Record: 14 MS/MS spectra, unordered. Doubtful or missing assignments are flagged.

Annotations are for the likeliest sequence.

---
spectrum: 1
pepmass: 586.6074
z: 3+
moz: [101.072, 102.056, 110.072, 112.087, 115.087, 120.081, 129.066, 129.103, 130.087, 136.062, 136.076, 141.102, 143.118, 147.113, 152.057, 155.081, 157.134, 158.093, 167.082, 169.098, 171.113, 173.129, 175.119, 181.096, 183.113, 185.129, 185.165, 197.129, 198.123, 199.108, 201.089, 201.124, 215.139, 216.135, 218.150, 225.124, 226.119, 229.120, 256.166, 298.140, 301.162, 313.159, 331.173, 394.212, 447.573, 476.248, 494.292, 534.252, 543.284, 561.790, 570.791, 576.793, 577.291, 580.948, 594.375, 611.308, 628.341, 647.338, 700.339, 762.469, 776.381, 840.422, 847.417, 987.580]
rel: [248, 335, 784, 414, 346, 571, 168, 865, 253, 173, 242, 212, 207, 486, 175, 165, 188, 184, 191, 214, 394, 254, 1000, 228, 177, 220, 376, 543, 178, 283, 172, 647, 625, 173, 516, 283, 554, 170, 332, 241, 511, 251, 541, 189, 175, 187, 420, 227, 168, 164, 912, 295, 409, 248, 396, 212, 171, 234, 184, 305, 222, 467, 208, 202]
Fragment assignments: 147.113 -> y1 +K, 218.150 -> y2 +A, 534.252 -> y5 +NSD, 647.338 -> y6 +L, 776.381 -> y7 +E, 847.417 -> y8 +A, 216.135 -> b2 +SK, 129.103 -> y1-18, 130.087 -> y1-17, 201.124 -> y2-17, 543.284 -> y11-17^2, 198.123 -> b2-18, 199.108 -> b2-17, 700.339 -> b7-98, 102.056 -> imm E
Potential peptides:
* SKSWS(+79.97)AALAELNSDAK | 55%
* SKS(+79.97)WSAALAELNSDAK | 30%
* S(+79.97)KSWSAALAELNSDAK | 10%
The peaks do not settle the modification site.
Protein match: Rab-GAP TBC domain-containing protein (NCU02211, Q7S461)

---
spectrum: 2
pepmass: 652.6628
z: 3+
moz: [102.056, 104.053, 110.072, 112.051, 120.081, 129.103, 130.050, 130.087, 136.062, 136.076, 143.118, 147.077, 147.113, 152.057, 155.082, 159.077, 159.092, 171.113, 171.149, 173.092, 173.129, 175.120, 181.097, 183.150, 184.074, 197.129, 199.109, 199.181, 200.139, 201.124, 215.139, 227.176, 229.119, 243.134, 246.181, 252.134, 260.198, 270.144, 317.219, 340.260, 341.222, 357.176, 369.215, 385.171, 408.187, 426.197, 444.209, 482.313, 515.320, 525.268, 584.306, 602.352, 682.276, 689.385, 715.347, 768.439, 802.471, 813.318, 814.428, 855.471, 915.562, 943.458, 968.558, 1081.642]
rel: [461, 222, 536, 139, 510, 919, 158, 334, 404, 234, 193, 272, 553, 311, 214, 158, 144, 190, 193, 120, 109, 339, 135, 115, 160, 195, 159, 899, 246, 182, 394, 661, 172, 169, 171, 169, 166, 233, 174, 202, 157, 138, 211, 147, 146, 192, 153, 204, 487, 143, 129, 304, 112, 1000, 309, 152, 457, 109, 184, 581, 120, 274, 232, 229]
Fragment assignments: 147.113 -> y1 +K, 246.181 -> y2 +V, 317.219 -> y3 +A, 515.320 -> y5 +PT, 602.352 -> y6 +S, 689.385 -> y7 +S, 802.471 -> y8 +I, 915.562 -> y9 +L, 200.139 -> b2 +AK, 184.074 -> b3^2 +S(+79.97), 682.276 -> b6 +LSD, 813.318 -> b7 +M, 129.103 -> y1-18, 130.087 -> y1-17, 201.124 -> y4-17^2, 584.306 -> b6-98, 715.347 -> b7-98, 814.428 -> b8-98, 943.458 -> b9-98, 252.134 -> int PTA-18, 270.144 -> int PTA, 357.176 -> int SPTA, 369.215 -> int PTAV, 102.056 -> imm E, 104.053 -> imm M
Potential peptides:
* AKS(+79.97)LSDMVELISSPTAVK | 60%
* AKSLS(+79.97)DMVELISSPTAVK | 40%
The peaks do not settle the modification site.
Protein match: Uncharacterized protein (NCU00003, Q7RYA2)

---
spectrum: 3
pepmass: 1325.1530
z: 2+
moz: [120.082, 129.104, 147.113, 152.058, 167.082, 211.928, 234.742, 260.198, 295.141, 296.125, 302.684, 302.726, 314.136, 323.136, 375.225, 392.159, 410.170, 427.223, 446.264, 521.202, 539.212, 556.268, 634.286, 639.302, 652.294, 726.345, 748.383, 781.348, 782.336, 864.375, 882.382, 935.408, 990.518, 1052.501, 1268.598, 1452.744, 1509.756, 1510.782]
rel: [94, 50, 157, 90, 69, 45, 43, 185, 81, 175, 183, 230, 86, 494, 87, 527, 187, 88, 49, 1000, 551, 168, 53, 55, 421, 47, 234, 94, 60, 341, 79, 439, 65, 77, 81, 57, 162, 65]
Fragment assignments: 147.113 -> y1 +K, 260.198 -> y2 +L, 375.225 -> y3 +D, 446.264 -> y4 +A, 748.383 -> y7 +SNT, 990.518 -> y9 +LE, 1452.744 -> y13, 1509.756 -> y14 +G, 1268.598 -> b13, 129.104 -> y1-18, 323.136 -> b3-17, 410.170 -> b4-17, 539.212 -> b5-17, 652.294 -> b6-17, 781.348 -> b7-17, 882.382 -> b8-17, 1052.501 -> b10-17, 296.125 -> int PSE-18, 314.136 -> int PSE, 427.223 -> int PSEL, 556.268 -> int PSELE
Potential peptides:
* QNPSELETAVAGALYDLESNTADLK | 90%
Explained intensity: 51%; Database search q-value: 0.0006; Protein match: Small ribosomal subunit protein eS7 (crp-15, O43105)

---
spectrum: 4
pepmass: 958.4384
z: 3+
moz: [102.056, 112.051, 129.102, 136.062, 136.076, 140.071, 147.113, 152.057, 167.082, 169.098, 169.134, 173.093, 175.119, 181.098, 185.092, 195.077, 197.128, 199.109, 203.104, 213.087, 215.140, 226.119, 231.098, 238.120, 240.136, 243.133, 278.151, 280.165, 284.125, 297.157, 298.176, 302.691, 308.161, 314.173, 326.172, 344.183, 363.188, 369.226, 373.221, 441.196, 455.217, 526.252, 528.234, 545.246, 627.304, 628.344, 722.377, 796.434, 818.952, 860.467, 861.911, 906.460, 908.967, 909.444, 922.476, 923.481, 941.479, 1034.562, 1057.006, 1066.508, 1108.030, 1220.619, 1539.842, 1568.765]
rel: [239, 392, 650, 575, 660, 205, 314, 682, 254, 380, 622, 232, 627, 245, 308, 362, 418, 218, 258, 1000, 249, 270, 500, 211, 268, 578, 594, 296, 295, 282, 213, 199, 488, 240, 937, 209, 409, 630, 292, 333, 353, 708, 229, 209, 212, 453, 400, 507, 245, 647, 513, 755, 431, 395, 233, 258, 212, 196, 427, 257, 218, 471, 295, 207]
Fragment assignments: 147.113 -> y1 +K, 363.188 -> y3 +SE, 526.252 -> y4 +Y, 722.377 -> y6 +PV, 906.460 -> y8 +PS, 1034.562 -> y9 +K, 1220.619 -> y11 +GE, 231.098 -> b2 +ET, 344.183 -> b3 +I, 129.102 -> y1-18, 173.093 -> y3-18^2, 1066.508 -> y20-17^2, 213.087 -> b2-18, 326.172 -> b3-18, 455.217 -> b4-18, 627.304 -> b6-98, 102.056 -> a1, 203.104 -> a2, 314.173 -> int IEA, 441.196 -> int PVED, 528.234 -> int PVEDS, 136.076 -> imm Y
Potential peptides:
* ETIEAT(+79.97)PVEDSSSQVGEKPSPVYSEK | 40%
* ETIEATPVEDSSS(+79.97)QVGEKPSPVYSEK | 20%
* ETIEATPVEDSS(+79.97)SQVGEKPSPVYSEK | 15%
* ETIEATPVEDS(+79.97)SSQVGEKPSPVYSEK | 10%
The peaks do not settle the modification site.
Protein match: MFS peptide transporter (NCU08738, Q7SCF7)

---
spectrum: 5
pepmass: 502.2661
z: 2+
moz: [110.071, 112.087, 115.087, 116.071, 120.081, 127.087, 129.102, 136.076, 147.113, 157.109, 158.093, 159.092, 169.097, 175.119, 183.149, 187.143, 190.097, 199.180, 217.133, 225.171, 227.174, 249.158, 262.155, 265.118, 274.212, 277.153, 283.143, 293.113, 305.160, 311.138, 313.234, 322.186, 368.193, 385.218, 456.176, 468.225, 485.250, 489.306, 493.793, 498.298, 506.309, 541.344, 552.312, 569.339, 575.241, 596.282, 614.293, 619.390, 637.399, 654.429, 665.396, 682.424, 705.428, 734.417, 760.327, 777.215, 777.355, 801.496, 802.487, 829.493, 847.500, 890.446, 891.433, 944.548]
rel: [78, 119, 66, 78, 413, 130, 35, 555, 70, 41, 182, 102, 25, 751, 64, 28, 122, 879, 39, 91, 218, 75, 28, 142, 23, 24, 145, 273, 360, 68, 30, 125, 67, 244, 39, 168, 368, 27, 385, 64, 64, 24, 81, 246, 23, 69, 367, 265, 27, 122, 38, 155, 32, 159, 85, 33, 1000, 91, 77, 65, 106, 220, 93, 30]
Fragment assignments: 175.119 -> y1 +R, 322.186 -> y2 +F, 485.250 -> y3 +Y, 614.293 -> y4 +E, 777.355 -> y5 +Y, 890.446 -> y6 +L, 227.174 -> b2 +LL, 157.109 -> y1-18, 158.093 -> y1-17, 305.160 -> y2-17, 468.225 -> y3-17, 596.282 -> y4-18, 760.327 -> y5-17, 199.180 -> a2, 249.158 -> int LY-28, 265.118 -> int YE-28, 277.153 -> int LY, 283.143 -> int YF-28, 293.113 -> int YE, 311.138 -> int YF, 456.176 -> int YEY, 112.087 -> imm R-17, 120.081 -> imm F, 136.076 -> imm Y
Potential peptides:
* LLYEYFR | 99%
Explained intensity: 65%; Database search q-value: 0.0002; Protein match: Glutamate synthase [NADH] (en(am)-2, V5IN94)

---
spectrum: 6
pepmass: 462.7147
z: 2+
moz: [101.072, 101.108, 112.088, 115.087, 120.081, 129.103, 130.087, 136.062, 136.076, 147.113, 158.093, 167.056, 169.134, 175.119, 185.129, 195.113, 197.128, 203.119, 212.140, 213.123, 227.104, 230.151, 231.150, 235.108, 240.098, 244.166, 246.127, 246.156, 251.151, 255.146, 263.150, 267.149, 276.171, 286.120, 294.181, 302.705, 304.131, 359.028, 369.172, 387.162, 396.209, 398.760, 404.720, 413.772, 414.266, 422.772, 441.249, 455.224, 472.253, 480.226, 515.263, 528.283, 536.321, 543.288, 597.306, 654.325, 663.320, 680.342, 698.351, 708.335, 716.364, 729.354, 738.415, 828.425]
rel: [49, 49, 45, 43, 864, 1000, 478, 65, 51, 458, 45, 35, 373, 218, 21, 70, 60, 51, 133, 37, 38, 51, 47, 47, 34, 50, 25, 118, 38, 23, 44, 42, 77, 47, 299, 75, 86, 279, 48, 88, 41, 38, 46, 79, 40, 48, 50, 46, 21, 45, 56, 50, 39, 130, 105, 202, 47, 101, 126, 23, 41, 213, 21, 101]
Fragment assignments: 147.113 -> y1 +K, 294.181 -> y2 +F, 441.249 -> y3 +F, 528.283 -> y4 +S, 230.151 -> b2 +KT, 129.103 -> y1-18, 130.087 -> y1-17, 276.171 -> y2-18, 597.306 -> y5-98, 698.351 -> y6-98, 212.140 -> b2-18, 213.123 -> b2-17, 680.342 -> b6-98, 101.108 -> a1, 120.081 -> imm F
Potential peptides:
* KTS(+79.97)SFFK | 95%
Explained intensity: 52%; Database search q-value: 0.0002; Protein match: Sec7 domain-containing protein (NCU02347, Q7S408)

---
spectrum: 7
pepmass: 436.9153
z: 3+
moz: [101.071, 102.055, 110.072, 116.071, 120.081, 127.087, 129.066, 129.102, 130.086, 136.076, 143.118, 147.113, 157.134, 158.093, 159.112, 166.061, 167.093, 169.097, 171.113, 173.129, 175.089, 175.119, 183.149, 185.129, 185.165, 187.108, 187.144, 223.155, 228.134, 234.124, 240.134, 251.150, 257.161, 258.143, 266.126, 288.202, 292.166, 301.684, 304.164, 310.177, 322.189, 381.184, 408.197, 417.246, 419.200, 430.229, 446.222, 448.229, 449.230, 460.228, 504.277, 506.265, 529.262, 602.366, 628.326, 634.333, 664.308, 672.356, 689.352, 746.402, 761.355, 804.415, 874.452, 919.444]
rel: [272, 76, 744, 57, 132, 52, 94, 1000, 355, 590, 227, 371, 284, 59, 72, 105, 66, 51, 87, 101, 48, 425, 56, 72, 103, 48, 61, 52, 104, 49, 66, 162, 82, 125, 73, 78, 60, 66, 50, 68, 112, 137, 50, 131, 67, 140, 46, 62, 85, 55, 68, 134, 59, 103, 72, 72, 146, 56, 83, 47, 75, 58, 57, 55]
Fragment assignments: 147.113 -> y1 +K, 746.402 -> y6, 874.452 -> y7 +Q, 506.265 -> y8^2 +H, 185.129 -> b2 +LA, 129.102 -> y1-18, 130.086 -> y1-17, 257.161 -> y2-18, 258.143 -> y2-17, 157.134 -> a2, 322.189 -> int AIH, 101.071 -> imm Q, 102.055 -> imm E, 110.072 -> imm H
Potential peptides:
* LAIHQQETLQK | 99%
Explained intensity: 43%; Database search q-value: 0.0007; Protein match: Glycogenin (gnn, V5ILS6)

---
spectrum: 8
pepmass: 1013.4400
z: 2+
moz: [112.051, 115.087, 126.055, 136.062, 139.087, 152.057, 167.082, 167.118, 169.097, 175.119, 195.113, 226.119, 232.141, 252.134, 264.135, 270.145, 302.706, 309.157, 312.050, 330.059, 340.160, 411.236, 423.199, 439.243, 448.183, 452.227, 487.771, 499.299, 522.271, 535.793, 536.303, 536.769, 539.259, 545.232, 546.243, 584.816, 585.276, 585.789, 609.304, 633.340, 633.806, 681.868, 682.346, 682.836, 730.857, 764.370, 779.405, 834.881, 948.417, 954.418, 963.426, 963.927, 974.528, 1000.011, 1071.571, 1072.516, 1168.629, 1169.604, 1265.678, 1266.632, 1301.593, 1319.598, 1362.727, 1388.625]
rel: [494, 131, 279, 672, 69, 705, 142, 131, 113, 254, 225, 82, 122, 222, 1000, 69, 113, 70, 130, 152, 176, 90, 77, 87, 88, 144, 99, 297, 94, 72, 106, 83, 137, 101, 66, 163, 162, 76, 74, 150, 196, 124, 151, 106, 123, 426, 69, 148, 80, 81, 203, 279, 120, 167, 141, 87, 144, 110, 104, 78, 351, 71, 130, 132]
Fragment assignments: 175.119 -> y1 +R, 232.141 -> y2 +G, 452.227 -> y4 +GY, 539.259 -> y5 +S, 764.370 -> y7 +PQ, 1301.593 -> y13-98, 1388.625 -> y14-98, 139.087 -> b2-18, 522.271 -> b7-18, 609.304 -> b8-18
Potential peptides:
* VGGGPATSPGANES(+79.97)PQSGYGR | 80%
* VGGGPATS(+79.97)PGANESPQSGYGR | 5%
The peaks do not settle the modification site.
Protein match: F-box domain-containing protein (NCU06688, Q1K747)

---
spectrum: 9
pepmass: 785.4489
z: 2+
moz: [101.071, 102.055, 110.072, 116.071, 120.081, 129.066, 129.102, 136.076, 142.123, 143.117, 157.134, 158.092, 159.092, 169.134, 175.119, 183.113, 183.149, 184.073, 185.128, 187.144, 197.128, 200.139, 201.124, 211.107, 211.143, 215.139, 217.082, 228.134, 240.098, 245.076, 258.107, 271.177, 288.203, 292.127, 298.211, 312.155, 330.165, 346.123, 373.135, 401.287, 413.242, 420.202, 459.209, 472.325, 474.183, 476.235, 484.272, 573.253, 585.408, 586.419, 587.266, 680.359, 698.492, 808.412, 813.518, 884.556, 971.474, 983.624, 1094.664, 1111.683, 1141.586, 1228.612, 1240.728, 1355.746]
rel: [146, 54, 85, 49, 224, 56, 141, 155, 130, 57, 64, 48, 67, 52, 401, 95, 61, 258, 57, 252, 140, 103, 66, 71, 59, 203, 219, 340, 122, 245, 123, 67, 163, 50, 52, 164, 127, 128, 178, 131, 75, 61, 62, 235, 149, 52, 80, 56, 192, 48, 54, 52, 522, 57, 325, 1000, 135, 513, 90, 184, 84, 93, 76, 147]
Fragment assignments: 175.119 -> y1 +R, 288.203 -> y2 +L, 401.287 -> y3 +I, 472.325 -> y4 +A, 585.408 -> y5 +L, 698.492 -> y6 +L, 813.518 -> y7 +D, 884.556 -> y8 +A, 983.624 -> y9 +V, 1111.683 -> y10 +Q, 1240.728 -> y11 +E, 1355.746 -> y12 +D, 215.139 -> b2 +IT, 330.165 -> b3 +D, 459.209 -> b4 +E, 587.266 -> b5 +Q, 158.092 -> y1-17, 271.177 -> y2-17, 1094.664 -> y10-17, 197.128 -> b2-18, 312.155 -> b3-18, 187.144 -> a2, 157.134 -> int LA-28, 185.128 -> int LA, 200.139 -> int QV-28, 217.082 -> int TD, 228.134 -> int QV, 240.098 -> int EQ-18, 245.076 -> int DE, 258.107 -> int EQ, 298.211 -> int LLA, 346.123 -> int TDE, 373.135 -> int DEQ, 413.242 -> int ADLL, 474.183 -> int TDEQ, 101.071 -> imm Q, 102.055 -> imm E
Potential peptides:
* ITDEQVADLLAILR | 99%
Explained intensity: 75%; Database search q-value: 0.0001; Protein match: Protein stu-1 (stu-1, Q7S9L2)

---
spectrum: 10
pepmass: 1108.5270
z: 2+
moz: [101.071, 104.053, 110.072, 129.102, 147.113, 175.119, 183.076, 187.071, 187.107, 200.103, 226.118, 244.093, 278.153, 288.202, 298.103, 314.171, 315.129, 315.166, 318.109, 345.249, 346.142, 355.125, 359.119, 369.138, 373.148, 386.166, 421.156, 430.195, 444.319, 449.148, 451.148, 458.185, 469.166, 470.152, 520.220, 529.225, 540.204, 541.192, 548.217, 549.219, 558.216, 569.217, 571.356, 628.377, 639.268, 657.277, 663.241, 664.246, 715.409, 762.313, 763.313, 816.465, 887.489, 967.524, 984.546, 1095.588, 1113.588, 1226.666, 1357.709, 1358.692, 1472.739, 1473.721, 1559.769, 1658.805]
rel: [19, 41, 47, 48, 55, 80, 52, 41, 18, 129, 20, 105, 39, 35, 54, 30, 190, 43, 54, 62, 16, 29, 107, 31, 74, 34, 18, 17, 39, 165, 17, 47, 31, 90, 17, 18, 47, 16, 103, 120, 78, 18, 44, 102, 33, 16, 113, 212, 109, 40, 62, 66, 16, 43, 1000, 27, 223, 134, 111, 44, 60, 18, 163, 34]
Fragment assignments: 175.119 -> y1 +R, 288.202 -> y2 +L, 571.356 -> y5 +PSV, 628.377 -> y6 +G, 715.409 -> y7 +S, 887.489 -> y9 +AT, 984.546 -> y10 +P, 1113.588 -> y11 +E, 1226.666 -> y12 +L, 1357.709 -> y13 +M, 1472.739 -> y14 +D, 1559.769 -> y15 +S, 200.103 -> b2 +AQ, 315.129 -> b3 +D, 386.166 -> b4 +A, 558.216 -> b6 +GD, 657.277 -> b7 +V, 967.524 -> y10-17, 1095.588 -> y11-18, 183.076 -> b2-17, 298.103 -> b3-17, 369.138 -> b4-17, 540.204 -> b6-18, 541.192 -> b6-17, 639.268 -> b7-18, 187.071 -> int DA, 187.107 -> int VS, 244.093 -> int QD, 359.119 -> int DAGD, 101.071 -> imm Q, 104.053 -> imm M
Potential peptides:
* AQDAGDVSDMLEPATSGPSVLR | 99%
Explained intensity: 64%; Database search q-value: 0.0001; Protein match: Uncharacterized protein (NCU03083, Q7SDS7)

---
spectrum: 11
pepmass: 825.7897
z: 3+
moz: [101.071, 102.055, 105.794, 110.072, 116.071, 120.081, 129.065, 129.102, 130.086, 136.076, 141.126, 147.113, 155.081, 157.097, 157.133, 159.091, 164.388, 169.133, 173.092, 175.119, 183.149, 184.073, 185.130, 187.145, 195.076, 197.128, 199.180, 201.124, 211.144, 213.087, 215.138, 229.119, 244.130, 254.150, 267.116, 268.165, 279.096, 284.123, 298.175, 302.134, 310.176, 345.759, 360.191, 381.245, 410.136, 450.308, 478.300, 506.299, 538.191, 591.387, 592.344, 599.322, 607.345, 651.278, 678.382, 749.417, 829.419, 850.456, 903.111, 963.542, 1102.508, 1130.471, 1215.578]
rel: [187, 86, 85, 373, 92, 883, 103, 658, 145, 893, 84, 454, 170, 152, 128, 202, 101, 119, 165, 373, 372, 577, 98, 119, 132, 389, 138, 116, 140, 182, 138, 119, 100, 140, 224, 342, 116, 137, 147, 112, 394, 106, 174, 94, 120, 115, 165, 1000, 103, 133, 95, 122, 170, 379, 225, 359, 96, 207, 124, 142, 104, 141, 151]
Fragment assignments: 147.113 -> y1 +K, 310.176 -> y2 +Y, 506.299 -> y4 +PV, 607.345 -> y5 +T, 678.382 -> y6 +A, 749.417 -> y7 +A, 850.456 -> y8 +T, 963.542 -> y9 +L, 410.136 -> b3 +MYD, 538.191 -> b4 +Q, 651.278 -> b5 +L, 1102.508 -> b10, 129.102 -> y1-18, 130.086 -> y1-17, 267.116 -> a2, 244.130 -> int TAA, 268.165 -> int PLG, 298.175 -> int LSP, 360.191 -> int PVY, 478.300 -> int PLGPI, 591.387 -> int PLGPIL, 101.071 -> imm Q, 136.076 -> imm Y
Potential peptides:
* MYDQLSPLGPILLALTAATPVYK | 99%
Explained intensity: 49%; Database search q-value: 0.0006; Protein match: Glutamate--cysteine ligase (gcs-1, Q8X0X0)

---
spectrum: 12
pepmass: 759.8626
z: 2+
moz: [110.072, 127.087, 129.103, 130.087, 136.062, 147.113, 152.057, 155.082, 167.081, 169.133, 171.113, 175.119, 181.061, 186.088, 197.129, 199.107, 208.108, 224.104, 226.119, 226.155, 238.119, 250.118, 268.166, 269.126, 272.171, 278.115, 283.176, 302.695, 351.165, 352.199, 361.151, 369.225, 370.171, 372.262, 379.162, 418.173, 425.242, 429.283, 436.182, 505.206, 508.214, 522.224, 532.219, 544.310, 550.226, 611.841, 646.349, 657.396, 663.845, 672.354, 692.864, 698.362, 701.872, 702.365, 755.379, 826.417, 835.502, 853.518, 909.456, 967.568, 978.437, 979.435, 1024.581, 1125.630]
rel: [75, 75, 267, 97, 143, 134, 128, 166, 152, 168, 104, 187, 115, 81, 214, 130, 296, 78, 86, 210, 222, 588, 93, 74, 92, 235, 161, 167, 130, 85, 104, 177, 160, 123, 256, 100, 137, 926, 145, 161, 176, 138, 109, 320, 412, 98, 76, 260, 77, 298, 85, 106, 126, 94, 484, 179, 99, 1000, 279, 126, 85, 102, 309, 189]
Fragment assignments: 147.113 -> y1 +K, 372.262 -> y3 +PK, 429.283 -> y4 +G, 544.310 -> y5 +D, 657.396 -> y6 +L, 853.518 -> y8 +PV, 967.568 -> y9 +N, 1024.581 -> y10 +G, 1125.630 -> y11 +T, 611.841 -> y12^2 +P, 129.103 -> y1-18, 130.087 -> y1-17, 835.502 -> y8-18, 269.126 -> int GNP, 283.176 -> int GPK, 370.171 -> int PTGN, 425.242 -> int PVLD
Potential peptides:
* (+42.01)-SS(+79.97)PTGNPVLDGPKK | 90%
* (+42.01)-S(+79.97)SPTGNPVLDGPKK | 10%
The peaks do not settle the modification site.
Explained intensity: 36%; Protein match: Cystathionine beta-lyase (NCU00522, Q7SCL5)

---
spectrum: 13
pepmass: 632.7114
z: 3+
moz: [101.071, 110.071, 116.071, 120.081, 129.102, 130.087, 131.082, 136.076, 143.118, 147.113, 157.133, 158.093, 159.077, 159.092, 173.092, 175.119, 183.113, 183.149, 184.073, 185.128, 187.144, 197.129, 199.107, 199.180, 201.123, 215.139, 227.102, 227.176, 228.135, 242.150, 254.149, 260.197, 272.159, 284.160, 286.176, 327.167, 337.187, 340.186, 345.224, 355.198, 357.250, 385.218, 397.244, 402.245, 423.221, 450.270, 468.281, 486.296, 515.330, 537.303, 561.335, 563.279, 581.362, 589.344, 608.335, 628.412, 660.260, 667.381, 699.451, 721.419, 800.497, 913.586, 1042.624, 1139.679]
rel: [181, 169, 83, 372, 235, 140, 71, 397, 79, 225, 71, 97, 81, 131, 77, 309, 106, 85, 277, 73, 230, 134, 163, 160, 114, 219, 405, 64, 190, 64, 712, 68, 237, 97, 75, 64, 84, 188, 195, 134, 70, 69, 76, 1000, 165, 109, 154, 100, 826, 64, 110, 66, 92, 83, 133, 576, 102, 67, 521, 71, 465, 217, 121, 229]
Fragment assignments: 175.119 -> y1 +R, 345.224 -> y3 +GL, 402.245 -> y4 +G, 515.330 -> y5 +I, 628.412 -> y6 +L, 699.451 -> y7 +A, 800.497 -> y8 +T, 913.586 -> y9 +L, 1042.624 -> y10 +E, 1139.679 -> y11 +P, 159.077 -> b2 +AS, 272.159 -> b3 +L, 486.296 -> b5 +LT, 158.093 -> y1-17, 385.218 -> y4-17, 561.335 -> y11-18^2, 254.149 -> b3-18, 468.281 -> b5-18, 581.362 -> b6-18, 131.082 -> a2, 157.133 -> int AL-28, 173.092 -> int TA, 183.113 -> int SL-18, 185.128 -> int AL, 187.144 -> int LT-28, 197.129 -> int LT-18, 199.107 -> int PE-28, 199.180 -> int LL-28, 201.123 -> int SL, 215.139 -> int LT, 227.102 -> int PE, 227.176 -> int LL, 228.135 -> int IGG, 286.176 -> int LTA, 340.186 -> int PEL
Potential peptides:
* ASLLTLSAPELTALIGGLR | 99%
Explained intensity: 68%; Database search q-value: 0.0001; Protein match: Catalase-peroxidase (katG, Q8X182)

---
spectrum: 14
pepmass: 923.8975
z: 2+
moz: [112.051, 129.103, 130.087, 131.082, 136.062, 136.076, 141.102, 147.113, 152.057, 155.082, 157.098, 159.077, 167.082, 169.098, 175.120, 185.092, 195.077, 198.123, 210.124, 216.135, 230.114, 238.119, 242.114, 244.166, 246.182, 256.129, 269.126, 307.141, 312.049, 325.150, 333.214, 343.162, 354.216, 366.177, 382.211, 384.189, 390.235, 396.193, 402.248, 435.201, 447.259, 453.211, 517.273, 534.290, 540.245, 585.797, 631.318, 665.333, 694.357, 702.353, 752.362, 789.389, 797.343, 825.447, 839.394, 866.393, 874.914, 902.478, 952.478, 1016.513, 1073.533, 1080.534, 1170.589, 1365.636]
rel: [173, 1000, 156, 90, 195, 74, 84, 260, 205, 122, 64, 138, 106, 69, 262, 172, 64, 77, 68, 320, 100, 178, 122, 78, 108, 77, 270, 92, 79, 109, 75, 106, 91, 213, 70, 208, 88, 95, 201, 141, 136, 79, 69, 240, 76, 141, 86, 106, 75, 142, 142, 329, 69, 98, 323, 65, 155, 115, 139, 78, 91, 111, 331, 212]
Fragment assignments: 147.113 -> y1 +K, 246.182 -> y2 +V, 333.214 -> y3 +S, 390.235 -> y4 +G, 447.259 -> y5 +G, 534.290 -> y6 +S, 665.333 -> y7 +M, 752.362 -> y8 +S, 839.394 -> y9 +S, 952.478 -> y10 +L, 1080.534 -> y11 +Q, 384.189 -> b4, 129.103 -> y1-18, 130.087 -> y1-17, 1365.636 -> y14-98, 366.177 -> b4-18, 453.211 -> b5-98, 540.245 -> b6-98, 797.343 -> b8-98, 874.914 -> p-98^2
Potential peptides:
* (-17.03)-QGSKS(+79.97)SEQLSSMSGGSVK | 70%
* (-17.03)-QGSKSS(+79.97)EQLSSMSGGSVK | 25%
The peaks do not settle the modification site.
Protein match: GTPase activating protein (NCU03852, Q7RW81)

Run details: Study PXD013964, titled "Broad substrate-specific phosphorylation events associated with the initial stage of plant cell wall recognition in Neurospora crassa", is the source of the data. Derived from Neurospora crassa. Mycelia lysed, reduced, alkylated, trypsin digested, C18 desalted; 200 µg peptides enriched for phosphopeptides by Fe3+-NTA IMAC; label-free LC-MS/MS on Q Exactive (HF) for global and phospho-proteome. Digestion of the proteins employed trypsin.